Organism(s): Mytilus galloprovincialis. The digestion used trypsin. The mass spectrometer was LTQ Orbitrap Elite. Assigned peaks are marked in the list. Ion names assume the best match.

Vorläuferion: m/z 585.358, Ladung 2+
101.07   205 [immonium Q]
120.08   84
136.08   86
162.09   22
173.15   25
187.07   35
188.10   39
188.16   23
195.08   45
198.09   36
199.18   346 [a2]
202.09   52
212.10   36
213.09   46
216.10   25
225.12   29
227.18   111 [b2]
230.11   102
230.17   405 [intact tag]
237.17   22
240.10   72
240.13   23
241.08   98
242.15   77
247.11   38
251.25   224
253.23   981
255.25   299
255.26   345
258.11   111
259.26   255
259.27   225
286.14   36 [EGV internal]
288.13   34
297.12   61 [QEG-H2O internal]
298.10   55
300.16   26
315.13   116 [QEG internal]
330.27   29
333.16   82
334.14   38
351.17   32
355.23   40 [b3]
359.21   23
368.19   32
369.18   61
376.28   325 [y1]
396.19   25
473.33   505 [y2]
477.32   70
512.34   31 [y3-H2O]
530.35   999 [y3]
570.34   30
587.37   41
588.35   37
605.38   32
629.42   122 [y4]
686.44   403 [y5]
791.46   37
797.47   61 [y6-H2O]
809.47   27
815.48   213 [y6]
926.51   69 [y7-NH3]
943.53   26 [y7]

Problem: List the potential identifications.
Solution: LLQEGVGPK(+229.16)
Posterior probability: 99%
Alternatives: -

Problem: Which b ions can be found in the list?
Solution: b2 and b3.

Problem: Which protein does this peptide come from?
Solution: Trifunctional enzyme subunit alpha, mitochondrial (MGAL_10B033388, A0A8B6CMG1), residues 562 to 570.

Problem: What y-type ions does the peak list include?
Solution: y1, y2, y3, y4, y5, y6 and y7.